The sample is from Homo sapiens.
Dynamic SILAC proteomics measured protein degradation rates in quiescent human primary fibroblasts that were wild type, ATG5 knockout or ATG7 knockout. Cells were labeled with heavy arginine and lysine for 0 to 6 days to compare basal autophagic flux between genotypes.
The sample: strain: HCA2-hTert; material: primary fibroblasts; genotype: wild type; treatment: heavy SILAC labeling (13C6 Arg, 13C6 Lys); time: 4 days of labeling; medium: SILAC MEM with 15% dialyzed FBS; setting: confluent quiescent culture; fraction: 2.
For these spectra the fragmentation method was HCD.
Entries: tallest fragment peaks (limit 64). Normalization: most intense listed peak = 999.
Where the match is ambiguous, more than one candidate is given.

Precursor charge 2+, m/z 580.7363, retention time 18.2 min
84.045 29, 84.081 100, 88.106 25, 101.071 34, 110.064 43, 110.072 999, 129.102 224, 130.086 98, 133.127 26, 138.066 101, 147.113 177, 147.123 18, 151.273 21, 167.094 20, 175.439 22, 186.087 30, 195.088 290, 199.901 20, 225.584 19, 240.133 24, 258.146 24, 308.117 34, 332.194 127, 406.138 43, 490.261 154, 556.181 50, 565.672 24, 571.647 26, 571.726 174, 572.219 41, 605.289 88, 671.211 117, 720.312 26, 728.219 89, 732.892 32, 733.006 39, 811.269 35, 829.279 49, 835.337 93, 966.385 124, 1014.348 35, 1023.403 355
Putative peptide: HGMDDDGTGQK (near certain)
Modified residues: none | Calculated monoisotopic mass: 1159.4564 Da | Backbone bonds with an ion: 9 of 10 | Protein: Gelsolin (GSN, P06396) | Location: 437-447 | Species: Homo sapiens | Precursor neutral mass: 1159.458 Da | Order not shown by the fragments: G9-Q10
What each peak is: Q-17 immonium 84.045, K-17 immonium 84.081, Q immonium 101.071, H immonium 110.072, y1-18 129.102, y1-17 130.086, y1 147.113, a2 167.094, int GQ 186.087, b2 195.088, y2-17 258.146, b3-18 308.117, y3 332.194, b8-18^2+ 406.138, y5 490.261, b5 556.181, parent-18^2+ 571.726, parent-17^2+ 572.219, y6 605.289, b6 671.211, y7 720.312, b7 728.219, b8-18 811.269, b8 829.279, y8 835.337, y9 966.385, b10 1014.348, y10 1023.403